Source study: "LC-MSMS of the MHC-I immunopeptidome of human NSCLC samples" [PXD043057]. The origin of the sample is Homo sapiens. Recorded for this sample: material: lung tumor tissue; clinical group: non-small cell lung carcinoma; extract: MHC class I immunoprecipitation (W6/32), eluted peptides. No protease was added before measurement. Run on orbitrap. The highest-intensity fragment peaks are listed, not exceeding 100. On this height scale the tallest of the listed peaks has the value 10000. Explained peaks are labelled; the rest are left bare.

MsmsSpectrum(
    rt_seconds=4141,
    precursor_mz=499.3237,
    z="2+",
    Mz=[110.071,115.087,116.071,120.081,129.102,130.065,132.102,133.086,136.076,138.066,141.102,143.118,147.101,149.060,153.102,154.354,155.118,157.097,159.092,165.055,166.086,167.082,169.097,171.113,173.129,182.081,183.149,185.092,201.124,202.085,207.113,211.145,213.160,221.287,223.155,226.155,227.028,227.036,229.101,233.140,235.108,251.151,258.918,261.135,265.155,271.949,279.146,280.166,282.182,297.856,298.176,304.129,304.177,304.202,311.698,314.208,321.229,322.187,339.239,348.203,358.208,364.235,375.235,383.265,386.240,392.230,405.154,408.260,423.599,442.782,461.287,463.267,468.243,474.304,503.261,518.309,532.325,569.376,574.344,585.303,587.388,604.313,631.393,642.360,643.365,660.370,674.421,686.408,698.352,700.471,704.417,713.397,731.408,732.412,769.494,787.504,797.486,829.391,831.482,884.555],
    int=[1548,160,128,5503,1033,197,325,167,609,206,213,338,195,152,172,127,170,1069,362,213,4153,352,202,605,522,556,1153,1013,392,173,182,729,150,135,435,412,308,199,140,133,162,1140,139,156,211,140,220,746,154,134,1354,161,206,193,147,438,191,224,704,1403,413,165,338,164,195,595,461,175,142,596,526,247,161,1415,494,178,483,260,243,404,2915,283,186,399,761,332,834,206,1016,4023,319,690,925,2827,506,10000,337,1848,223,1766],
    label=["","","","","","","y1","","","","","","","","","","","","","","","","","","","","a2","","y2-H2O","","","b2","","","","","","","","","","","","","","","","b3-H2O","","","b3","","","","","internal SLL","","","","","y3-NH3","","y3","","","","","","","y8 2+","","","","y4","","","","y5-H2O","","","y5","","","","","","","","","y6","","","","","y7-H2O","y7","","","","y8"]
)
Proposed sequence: LPSLLVRSL
How sure: high, 99%
Modifications: none
Monoisotopic mass: 996.6332 Da
Bonds covered: 7 of 8
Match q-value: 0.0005
Organism: Homo sapiens